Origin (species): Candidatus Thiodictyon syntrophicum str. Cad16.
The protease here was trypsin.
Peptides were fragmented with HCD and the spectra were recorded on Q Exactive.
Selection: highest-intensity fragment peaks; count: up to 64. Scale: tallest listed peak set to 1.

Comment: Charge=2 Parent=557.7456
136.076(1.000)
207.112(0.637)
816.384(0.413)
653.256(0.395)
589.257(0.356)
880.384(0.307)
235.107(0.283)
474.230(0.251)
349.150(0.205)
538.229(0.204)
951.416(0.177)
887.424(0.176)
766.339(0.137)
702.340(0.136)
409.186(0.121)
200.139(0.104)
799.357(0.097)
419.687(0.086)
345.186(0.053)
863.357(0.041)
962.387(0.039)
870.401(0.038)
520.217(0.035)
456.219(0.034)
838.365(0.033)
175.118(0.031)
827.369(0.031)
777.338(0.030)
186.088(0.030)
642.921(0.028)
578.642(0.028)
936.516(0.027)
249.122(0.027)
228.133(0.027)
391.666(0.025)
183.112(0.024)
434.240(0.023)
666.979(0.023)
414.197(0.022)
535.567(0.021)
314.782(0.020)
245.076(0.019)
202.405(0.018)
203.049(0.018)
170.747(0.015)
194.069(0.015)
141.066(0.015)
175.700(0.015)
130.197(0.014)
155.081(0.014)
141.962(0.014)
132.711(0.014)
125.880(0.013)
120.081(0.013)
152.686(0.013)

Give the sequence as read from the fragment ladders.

Precursor record: m/z 557.7456 | charge 2+ | neutral mass 1113.477 Da.

In the y series, reading runs from the C-terminus and begins at water plus a proton (19.018):
y1 175.118: +156.100 = R
y3 409.186: +234.068 = possibly C + M, or M(+15.99) + S (order not shown)
y4 538.229: +129.043 = E
y5 653.256: +115.027 = D
y6 766.339: +113.083 = L/I
y7 880.384: +114.045 = N
y8 951.416: +71.032 = A
Remainder from the last y ion to MH+: 163.07 = Y

b series | from N-terminus | start H+ (1.007):
b2 235.107: +234.100 = possibly A + Y, or F + S, or H + P (order not shown)
b3 349.150: +114.043 = N

Combined: YANLDE[234.068]R. These steps give only the mass of each gap. Read L as L or I.

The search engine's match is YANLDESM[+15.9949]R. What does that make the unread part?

234.068: SM[+15.9949], 234.067 by calculation
Whole peptide: calculated 1113.476 Da, measured 1113.477.

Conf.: secure
Peaks accounted for: y1 at 175.118, y3 at 409.186, y4 at 538.229, y5 at 653.256, y6 at 766.339, y7 at 880.384, y8 at 951.416, b2 at 235.107, b3 at 349.150, y3-CH4SO at 345.186, y4-CH4SO at 474.230, y4-H2O at 520.217, y5-CH4SO at 589.257, y6-CH4SO at 702.340, y7-CH4SO at 816.384, y7-NH3 at 863.357, y8-CH4SO at 887.424, a2 at 207.112, int AN at 186.088, int NL-CO at 200.139, int NL at 228.133, int DE at 245.076, int ANLD at 414.197, immonium Y at 136.076